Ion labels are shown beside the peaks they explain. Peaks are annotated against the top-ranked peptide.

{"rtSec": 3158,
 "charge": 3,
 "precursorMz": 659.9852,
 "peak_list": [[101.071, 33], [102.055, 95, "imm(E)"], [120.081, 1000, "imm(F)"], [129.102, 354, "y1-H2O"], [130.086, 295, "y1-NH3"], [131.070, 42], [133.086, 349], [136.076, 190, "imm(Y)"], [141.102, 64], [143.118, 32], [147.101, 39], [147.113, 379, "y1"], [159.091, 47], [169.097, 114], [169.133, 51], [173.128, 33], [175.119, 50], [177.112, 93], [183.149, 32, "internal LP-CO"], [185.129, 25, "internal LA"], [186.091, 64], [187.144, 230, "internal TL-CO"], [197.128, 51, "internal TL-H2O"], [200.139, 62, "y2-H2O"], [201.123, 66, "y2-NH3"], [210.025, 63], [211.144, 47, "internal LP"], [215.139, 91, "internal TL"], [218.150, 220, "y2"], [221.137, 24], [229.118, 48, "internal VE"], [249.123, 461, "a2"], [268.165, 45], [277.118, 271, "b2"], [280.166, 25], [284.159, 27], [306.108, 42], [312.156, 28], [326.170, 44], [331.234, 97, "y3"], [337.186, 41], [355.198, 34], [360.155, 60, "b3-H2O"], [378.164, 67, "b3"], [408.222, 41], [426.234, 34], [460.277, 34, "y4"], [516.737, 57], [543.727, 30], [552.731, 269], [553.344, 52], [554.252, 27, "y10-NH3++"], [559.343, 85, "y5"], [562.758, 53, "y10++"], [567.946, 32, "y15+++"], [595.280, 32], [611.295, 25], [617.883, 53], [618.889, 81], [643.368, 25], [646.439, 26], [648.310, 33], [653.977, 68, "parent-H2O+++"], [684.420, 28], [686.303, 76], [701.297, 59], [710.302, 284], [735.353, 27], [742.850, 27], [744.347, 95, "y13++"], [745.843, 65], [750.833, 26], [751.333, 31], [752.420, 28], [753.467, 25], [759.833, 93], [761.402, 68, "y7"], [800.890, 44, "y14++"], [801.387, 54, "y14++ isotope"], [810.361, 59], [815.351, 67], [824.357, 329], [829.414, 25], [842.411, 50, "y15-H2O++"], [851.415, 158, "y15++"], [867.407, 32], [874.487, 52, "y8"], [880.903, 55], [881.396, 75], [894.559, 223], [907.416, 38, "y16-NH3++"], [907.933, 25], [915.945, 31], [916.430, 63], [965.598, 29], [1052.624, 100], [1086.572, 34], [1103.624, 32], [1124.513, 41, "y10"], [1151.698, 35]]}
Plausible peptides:
1. FETLSYLPDLSDVELAK with a calcium ion in place of two protons (+37.947 Da) (unlocalised) | high, 90%
Measured neutral mass: 1976.934 Da

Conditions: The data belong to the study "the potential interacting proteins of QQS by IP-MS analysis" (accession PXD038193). The sample was obtained from Arabidopsis thaliana. Sample details: material: anthers; time: flower stage 12-15; genotype: QQS overexpression (35S:QQS-Flag); extract: anti-FLAG immunoprecipitation. Enzyme: trypsin. These are HCD spectra acquired on LTQ.